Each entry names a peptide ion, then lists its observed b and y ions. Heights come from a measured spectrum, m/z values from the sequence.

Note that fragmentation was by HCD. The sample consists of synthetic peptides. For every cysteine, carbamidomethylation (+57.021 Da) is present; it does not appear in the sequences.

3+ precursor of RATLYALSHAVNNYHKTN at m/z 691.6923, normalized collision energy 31
133.06	24	y1
234.11	18	y2
338.69	7	b6++
362.20	31	y3
442.28	9	b4
499.26	28	y4
507.28	87	b9++
530.76	6	y9++
542.80	100	b10++
592.33	42	b11++
599.29	25	y10++
605.34	16	b5
642.81	13	y11++
649.35	25	b12++
662.33	9	y5
676.38	42	b6
706.38	39	b13++
776.37	7	y6
787.91	45	b14++
789.46	37	b7
856.44	27	b15++
876.49	85	b8
890.41	24	y7
920.48	15	b16++
989.48	31	y8
1013.55	16	b9
1060.52	25	y9
1197.58	6	y10

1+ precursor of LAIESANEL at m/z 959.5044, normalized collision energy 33
132.10	2	y1
185.13	100	b2
261.14	6	y2
298.21	53	b3
375.19	14	y3
427.26	29	b4
446.22	3	y4
514.29	13	b5
533.26	5	y5
585.32	11	b6
662.30	4	y6
699.37	8	b7
775.38	2	y7
828.41	14	b8

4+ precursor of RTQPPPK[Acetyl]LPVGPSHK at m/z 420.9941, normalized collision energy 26
147.11	4	y1
193.61	5	b3++
234.63	1	y4++
242.14	8	b4++
258.16	8	b2
263.14	4	y5++
283.16	4	b7+++
284.17	3	y2
290.66	3	b5++
361.20	6	y7++
371.20	2	y3
386.21	100	b3
417.75	1	y8++
424.24	10	b7++
432.59	4	y12+++
468.26	8	y4
480.78	7	b8++
483.27	2	b4
502.80	2	y9++
525.28	32	y5
551.32	57	y10++
599.85	42	y11++
624.35	4	y6
648.38	9	y12++
677.37	2	b6
721.40	27	y7
834.48	9	y8
847.48	6	b7
1004.59	2	y9

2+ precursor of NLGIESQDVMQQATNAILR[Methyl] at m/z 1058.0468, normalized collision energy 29
189.13	27	y1
228.13	47	b2
285.16	88	b3
302.22	31	y2
398.24	25	b4
486.34	14	y4
527.28	8	b5
600.38	13	y5
701.43	41	y6
772.47	51	y7
857.40	10	b8
859.43	8	y15++
900.53	50	y8
956.47	9	b9
1028.58	70	y9
1159.63	100	y10
1258.69	31	y11
1373.72	37	y12
1588.81	36	y14
1717.85	29	y15

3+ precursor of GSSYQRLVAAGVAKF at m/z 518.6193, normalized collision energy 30
145.06	24	b2
166.09	42	y1
183.11	11	y3++
232.65	3	y4++
261.16	3	y5++
294.18	45	y2
296.68	8	y6++
332.19	4	y7++
340.16	3	b6++
365.22	41	y3
396.70	14	b7++
446.24	5	b8++
464.29	13	y4
481.76	5	b9++
516.32	18	y10++
521.31	74	y5
580.35	39	y11++
592.35	49	y6
661.88	37	y12++
663.38	100	y7
679.32	17	b6
694.89	3	b14++
705.40	62	y13++
762.45	12	y8
792.40	26	b7
891.47	16	b8
962.51	11	b9
1090.56	4	b11

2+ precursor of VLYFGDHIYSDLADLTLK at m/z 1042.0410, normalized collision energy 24
147.11	19	y1
213.16	25	b2
260.20	24	y2
361.24	39	y3
376.22	23	b3
474.33	43	y4
589.36	12	y5
660.39	9	y6
694.87	11	y12++
695.34	10	b6
712.35	5	b12++
773.48	28	y7
780.90	25	y14++
805.38	30	b14++
832.40	35	b7
854.43	47	y15++
888.50	16	y8
912.45	19	b16++
935.96	100	y16++
945.48	69	b8
975.54	20	y9
992.51	17	y17++
1108.55	26	b9
1138.60	88	y10
1195.58	9	b10
1251.68	28	y11
1310.61	20	b11
1388.74	22	y12
1423.69	10	b12
1494.73	11	b13
1503.77	5	y13
1560.79	24	y14
1609.75	29	b14
1707.86	6	y15
1722.84	12	b15
1823.89	9	b16
1870.92	6	y16

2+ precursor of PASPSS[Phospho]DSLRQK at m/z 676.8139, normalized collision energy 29
147.11	12	y1
169.10	40	b2
256.13	100	b3
431.27	10	y3
549.25	51	y9++
592.77	70	y10++
603.76	12	b11++
631.39	26	y5
913.41	10	y7
1097.50	39	y9
1184.53	12	y10

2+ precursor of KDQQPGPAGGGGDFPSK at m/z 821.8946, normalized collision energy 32
147.11	7	y1
234.14	7	y2
244.13	6	b2
331.20	67	y3
372.19	9	b3
478.27	39	y4
500.25	18	b4
572.28	6	y13++
583.27	2	b13++
593.29	2	y5
597.30	3	b5
636.30	2	y14++
650.31	3	y6
654.32	5	b6
707.34	4	y7
764.36	6	y8
821.38	53	y9
879.43	2	b9
892.42	2	y10
989.47	14	y11
1046.49	12	y12
1143.54	100	y13
1165.52	25	b13
1271.60	2	y14
1312.59	21	b14
1514.69	4	y16

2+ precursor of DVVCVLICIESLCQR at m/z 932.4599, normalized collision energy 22
175.12	3	y1
215.10	5	b2
303.18	7	y2
463.21	43	y3
474.20	12	b4
573.27	30	b5
576.29	11	y4
663.32	40	y5
686.35	45	b6
775.88	18	y12++
792.37	31	y6
799.44	32	b7
825.41	13	y13++
905.45	22	y7
959.47	17	b8
1065.48	100	y8
1072.55	5	b9
1178.57	57	y9
1201.60	18	b10
1288.63	4	b11
1291.65	56	y10
1390.72	6	y11
1550.75	16	y12

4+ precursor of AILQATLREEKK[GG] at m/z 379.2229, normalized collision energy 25
185.13	16	b2
261.16	9	y1
389.25	3	y2
406.23	1	y9+++
443.92	7	y10+++
458.76	3	y6++
509.29	11	y7++
518.29	1	y3
544.81	100	y8++
608.84	52	y9++
665.38	6	y10++

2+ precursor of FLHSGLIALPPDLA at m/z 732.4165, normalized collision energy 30
203.14	3	y2
398.22	3	b3
415.22	11	y4
485.25	2	b4
512.27	100	y5
542.27	3	b5
625.36	2	y6
631.35	3	b12++
655.36	10	b6
768.44	9	b7
839.48	33	b8
952.56	39	b9
1049.61	2	b10
1261.69	2	b12

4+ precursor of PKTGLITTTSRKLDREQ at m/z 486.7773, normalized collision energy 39
147.08	21	y1
226.15	23	b2
249.16	3	b5++
276.12	1	y2
327.20	5	b3
356.22	3	b7++
384.22	9	b4
394.72	2	y6++
411.89	2	y10+++
432.22	32	y3
472.77	3	y7++
497.31	22	b5
516.28	14	y8++
547.25	8	y4
566.81	42	y9++
610.39	4	b6
617.33	66	y10++
660.33	13	y5
667.85	100	y11++
724.40	8	y12++
788.43	12	y6
809.45	2	y14++
859.97	2	y15++